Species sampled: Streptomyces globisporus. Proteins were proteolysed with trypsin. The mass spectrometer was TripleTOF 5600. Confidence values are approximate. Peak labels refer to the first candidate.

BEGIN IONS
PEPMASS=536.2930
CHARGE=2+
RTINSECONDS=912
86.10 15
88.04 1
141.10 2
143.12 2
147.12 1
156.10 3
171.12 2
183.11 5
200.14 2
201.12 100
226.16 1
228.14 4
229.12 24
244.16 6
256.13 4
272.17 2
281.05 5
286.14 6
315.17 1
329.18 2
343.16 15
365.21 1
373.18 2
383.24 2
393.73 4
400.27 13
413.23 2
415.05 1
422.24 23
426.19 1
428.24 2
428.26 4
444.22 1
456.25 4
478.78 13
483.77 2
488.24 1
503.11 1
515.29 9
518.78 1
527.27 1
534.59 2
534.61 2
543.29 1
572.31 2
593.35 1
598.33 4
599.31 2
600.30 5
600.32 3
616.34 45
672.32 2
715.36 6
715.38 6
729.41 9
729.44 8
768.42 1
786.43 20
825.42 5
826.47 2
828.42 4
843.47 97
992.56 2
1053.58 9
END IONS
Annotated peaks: 147.12 [y_1], 244.16 [y_2], 400.27 [y_3], 515.29 [y_4], 616.34 [y_5], 729.41 [y_6], 786.43 [y_7], 393.73 [y_7++], 843.47 [y_8], 422.24 [y_8++], 478.78 [y_9++], 229.12 [b_2], 286.14 [b_3], 343.16 [b_4], 456.25 [b_5], 672.32 [b_7], 828.42 [b_8], 383.24 [y_3-NH3], 598.33 [y_5-H2O], 599.31 [y_5-NH3], 413.23 [y_8-H2O++], 88.04 [a_1], 201.12 [a_2], 315.17 [a_4], 373.18 [int TDR], 86.10 [immonium L/I]
Ranked matches:
1) DLGGLTDRPK (prob. 0.99)
Modifications: none | Calculated mass: 1070.5720 Da | Matched intensity: 80% | Bonds covered: 9 of 9 | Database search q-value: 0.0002 | Protein match: 5-methyltetrahydropteroyltriglutamate--homocysteine methyltransferase (metE, A0ABN8VG45) | Residues: 237-246 | Observed mass: 1070.571 Da